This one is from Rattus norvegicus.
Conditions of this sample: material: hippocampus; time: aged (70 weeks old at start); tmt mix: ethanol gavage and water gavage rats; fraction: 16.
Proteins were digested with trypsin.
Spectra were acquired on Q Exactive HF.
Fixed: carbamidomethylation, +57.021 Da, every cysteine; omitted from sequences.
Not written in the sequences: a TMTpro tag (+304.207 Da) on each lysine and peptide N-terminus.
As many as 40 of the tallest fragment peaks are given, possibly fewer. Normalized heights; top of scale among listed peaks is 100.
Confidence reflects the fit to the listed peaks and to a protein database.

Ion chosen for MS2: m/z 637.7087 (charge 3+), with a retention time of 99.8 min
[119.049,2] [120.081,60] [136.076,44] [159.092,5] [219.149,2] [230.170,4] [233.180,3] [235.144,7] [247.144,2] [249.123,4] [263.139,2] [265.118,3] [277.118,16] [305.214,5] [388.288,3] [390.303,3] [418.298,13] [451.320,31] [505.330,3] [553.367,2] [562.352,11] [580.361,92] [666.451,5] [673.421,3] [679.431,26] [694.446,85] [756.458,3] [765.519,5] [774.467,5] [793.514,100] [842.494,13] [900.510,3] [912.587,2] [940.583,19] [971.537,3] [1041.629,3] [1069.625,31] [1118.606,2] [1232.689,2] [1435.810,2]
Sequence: LYLVFEYVEK (high, 99%)
Modified residues: only the fixed ones
Formula: C81[13C]14H145N13[15N]4O23
Calculated mass: 1910.1050 Da
Share of listed intensity explained: 94%
Backbone bonds with an ion: 8 of 9
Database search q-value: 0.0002
Neutral mass: 1910.104 Da
Order not shown by the fragments: Y2-L3
Annotated peaks:
120.08 imm. F
136.08 imm. Y
219.15 int VF-28
235.14 int YV-28
247.14 int VF
249.12 int FE-28
263.14 int YV
277.12 int FE
305.21 intact tag
390.30 a(1)
418.30 b(1)
451.32 y(1)
553.37 a(2)
562.35 y(2)-18
580.36 y(2)
666.45 a(3)
679.43 y(3)
694.45 b(3)
765.52 a(4)
793.51 b(4)
842.49 y(4)
912.59 a(5)
940.58 b(5)
971.54 y(5)
1041.63 a(6)
1069.63 b(6)
1118.61 y(6)
1232.69 b(7)